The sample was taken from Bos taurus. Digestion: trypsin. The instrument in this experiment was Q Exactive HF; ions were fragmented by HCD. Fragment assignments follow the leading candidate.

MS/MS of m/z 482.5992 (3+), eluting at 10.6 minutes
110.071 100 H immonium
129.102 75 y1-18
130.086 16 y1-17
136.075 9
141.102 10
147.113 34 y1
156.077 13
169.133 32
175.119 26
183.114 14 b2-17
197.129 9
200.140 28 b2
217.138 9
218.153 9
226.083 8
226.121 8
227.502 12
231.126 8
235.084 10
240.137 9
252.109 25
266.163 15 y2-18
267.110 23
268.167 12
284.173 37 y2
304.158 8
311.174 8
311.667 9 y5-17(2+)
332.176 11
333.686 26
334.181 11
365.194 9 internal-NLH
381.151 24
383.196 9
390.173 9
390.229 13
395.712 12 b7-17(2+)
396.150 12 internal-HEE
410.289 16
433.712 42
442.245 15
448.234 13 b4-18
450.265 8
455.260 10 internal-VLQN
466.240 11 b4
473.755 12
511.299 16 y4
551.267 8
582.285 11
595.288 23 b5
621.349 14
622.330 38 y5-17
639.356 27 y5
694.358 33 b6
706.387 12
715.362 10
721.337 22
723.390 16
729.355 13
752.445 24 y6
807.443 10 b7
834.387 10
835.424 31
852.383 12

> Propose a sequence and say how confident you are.
AKHEEVLQNLHK (99%)